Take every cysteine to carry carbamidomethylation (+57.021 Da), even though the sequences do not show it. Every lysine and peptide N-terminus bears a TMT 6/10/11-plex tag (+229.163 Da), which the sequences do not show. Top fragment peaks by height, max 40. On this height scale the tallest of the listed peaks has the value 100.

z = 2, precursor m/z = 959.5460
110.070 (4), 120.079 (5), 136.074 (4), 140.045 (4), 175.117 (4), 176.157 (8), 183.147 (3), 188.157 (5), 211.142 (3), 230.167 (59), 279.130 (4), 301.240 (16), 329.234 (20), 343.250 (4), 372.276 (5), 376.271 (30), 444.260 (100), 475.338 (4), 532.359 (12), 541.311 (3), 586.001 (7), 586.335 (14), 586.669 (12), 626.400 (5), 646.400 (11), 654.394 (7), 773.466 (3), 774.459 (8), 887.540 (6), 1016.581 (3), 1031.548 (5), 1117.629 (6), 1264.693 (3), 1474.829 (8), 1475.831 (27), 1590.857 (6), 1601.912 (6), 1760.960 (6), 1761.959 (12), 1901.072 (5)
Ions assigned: 376.271 is y1 +K, 475.338 is y2 +V, 532.359 is y3 +G, 646.400 is y4 +N, 774.459 is y5 +Q, 887.540 is y6 +L, 1016.581 is y7 +E, 1117.629 is y8 +T, 1264.693 is y9 +F, 1474.829 is y11 +PL, 329.234 is b1 +V, 444.260 is b2 +D, 541.311 is b3 +P, 654.394 is b4 +L, 1031.548 is b7 +FTE, 301.240 is a1, 626.400 is a4, 183.147 is internal PL-CO, 211.142 is internal PL, 120.079 is Imm-F, 230.167 is tag ion
ID: VDPLFTELQNGVK [probable, 90%]
PTMs: only the fixed ones
Monoisotopic mass: 1917.0977 Da
Mass error: -10.6 ppm
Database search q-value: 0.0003
Neutral mass: 1917.077 Da
Order taken from the database: none

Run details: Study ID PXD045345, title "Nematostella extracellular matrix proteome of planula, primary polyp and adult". The sample material stems from Nematostella vectensis. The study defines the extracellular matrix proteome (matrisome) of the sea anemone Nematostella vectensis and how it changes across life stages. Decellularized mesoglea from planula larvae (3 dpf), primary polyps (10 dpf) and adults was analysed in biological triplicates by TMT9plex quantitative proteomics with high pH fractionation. Sample details: material: decellularized mesoglea (extracellular matrix). Protease for the digest: trypsin. Acquisition was done on Q Exactive.